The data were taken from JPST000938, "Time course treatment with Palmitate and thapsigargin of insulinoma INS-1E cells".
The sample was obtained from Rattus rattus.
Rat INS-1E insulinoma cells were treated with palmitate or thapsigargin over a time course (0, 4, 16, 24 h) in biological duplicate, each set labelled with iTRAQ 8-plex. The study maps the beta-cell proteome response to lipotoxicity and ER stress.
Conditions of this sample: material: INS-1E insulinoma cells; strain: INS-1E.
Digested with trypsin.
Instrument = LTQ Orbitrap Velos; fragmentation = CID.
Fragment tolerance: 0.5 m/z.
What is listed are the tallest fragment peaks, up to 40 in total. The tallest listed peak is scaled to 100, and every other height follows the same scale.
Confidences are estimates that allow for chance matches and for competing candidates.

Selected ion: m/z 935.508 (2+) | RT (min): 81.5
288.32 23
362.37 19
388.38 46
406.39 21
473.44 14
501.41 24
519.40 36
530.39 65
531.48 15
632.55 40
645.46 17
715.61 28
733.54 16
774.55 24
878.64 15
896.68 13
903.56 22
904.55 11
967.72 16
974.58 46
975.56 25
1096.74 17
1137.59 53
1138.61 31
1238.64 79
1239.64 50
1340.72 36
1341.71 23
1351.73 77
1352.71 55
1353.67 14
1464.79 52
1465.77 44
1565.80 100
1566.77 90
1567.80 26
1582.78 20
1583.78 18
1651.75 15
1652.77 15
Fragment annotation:
  288.32 y2+
  530.39 y4+
  645.46 y5+
  774.55 y6+
  903.56 y7+
  974.58 y8+
  1137.59 y9+
  1238.64 y10+
  1351.73 y11+
  1464.79 y12+
  406.39 b1+
  519.40 b2+
  632.55 b3+
  733.54 b4+
  896.68 b5+
  967.72 b6+
  1096.74 b7+
  1340.72 b9+
  1582.78 b11+
  501.41 b2-H2O+
  715.61 b4-H2O+
  878.64 b5-H2O+
  531.48 y4+ M+1
  904.55 y7+ M+1
  975.56 y8+ M+1
  1138.61 y9+ M+1
  1239.64 y10+ M+1
  1341.71 b9+ M+1
  1352.71 y11+ M+1
  1465.77 y12+ M+1
  1583.78 b11+ M+1
Top candidate: (itraq8)-TILTYAEEDLELR, probability 99%
Modified residues: an iTRAQ 8-plex tag on the N-terminus | Calculated monoisotopic mass: 1869.0038 Da | Matched intensity: 75% | Bonds covered: 10 of 12 | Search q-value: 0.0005 | From protein: Dedicator of cytokinesis 7 (Dock7, A0A8I6ACL2) | Residues: 1613-1625 | Neutral mass: 1869.001 Da | Order taken from the database: L10-E11, L12-R13